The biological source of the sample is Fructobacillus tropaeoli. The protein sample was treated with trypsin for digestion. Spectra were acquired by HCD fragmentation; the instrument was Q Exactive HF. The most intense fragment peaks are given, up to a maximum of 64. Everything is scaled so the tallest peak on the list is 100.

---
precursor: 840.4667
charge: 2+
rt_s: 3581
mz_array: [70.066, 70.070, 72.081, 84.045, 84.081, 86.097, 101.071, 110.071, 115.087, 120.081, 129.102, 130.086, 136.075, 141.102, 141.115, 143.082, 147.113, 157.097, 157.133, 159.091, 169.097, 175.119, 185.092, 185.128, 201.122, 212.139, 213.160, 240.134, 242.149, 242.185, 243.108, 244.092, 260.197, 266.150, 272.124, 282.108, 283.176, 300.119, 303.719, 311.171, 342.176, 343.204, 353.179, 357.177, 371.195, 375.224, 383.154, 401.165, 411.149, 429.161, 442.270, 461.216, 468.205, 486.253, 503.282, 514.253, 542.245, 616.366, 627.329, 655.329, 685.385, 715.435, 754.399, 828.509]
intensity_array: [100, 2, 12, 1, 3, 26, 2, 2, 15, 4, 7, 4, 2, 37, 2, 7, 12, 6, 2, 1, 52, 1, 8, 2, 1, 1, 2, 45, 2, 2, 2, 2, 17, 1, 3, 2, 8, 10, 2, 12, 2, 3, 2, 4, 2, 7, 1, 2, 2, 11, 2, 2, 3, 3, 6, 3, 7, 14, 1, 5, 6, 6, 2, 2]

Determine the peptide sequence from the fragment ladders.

From precursor m/z 840.4667 and charge 2+, the neutral mass comes to 1678.919 Da.

Starting from water plus a proton (19.018), the y series reads from the C-terminus:
y1 147.113: +128.095 = K
y2 260.197: +113.084 = L/I
y3 375.224: +115.027 = D
y4 503.282: +128.058 = Q
y5 616.366: +113.084 = L/I
y6 715.435: +99.069 = V
Last y -> MH+ (whole peptide): 964.49 = an unresolved gap

The b series goes from the N-terminus, and its starting value is a proton (1.007):
b2 143.082: +142.075 = maybe A + A
b3 240.134: +97.052 = P
b4 311.171: +71.037 = A

The complement of y 715.435 lies 654.33 from b 311.171: an unresolved gap

From these steps alone: {142.075}PA{654.33}VLQDLK. Mass does not tell L from I, so L stands for either.

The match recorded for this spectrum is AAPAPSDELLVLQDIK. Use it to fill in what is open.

142.075: AA, 142.074 by calculation
654.33: PSDELL, 654.322 by calculation
Total: 1678.914 Da calculated, 1678.919 Da from the precursor.

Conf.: high
Ions assigned: 70.07 -> imm(P); 72.08 -> imm(V); 84.05 -> imm(E-H2O); 84.08 -> imm(K-NH3); 86.10 -> imm(L/I); 101.07 -> imm(Q); 115.09 -> a2+; 129.10 -> y1-H2O+; 130.09 -> y1-NH3+; 141.10 -> AP-CO internal; 143.08 -> b2+; 147.11 -> y1+; 157.10 -> PS-CO internal; 169.10 -> AP internal; 185.09 -> PS internal; 212.14 -> a3+; 213.16 -> LV internal; 240.13 -> b3+; 242.15 -> LQ internal; 242.19 -> y2-H2O+; 244.09 -> QD internal; 260.20 -> y2+; 266.15 -> PAP internal; 282.11 -> PSD-H2O internal; 283.18 -> a4+; 300.12 -> PSD internal; 311.17 -> b4+; 353.18 -> PAPS internal; 357.18 -> LQD internal; 375.22 -> y3+; 429.16 -> PSDE internal; 468.21 -> PAPSD internal; 486.25 -> y4-NH3+; 503.28 -> y4+; 542.25 -> PSDEL internal; 616.37 -> y5+; 655.33 -> PSDELL internal; 685.39 -> y12++; 715.44 -> y6+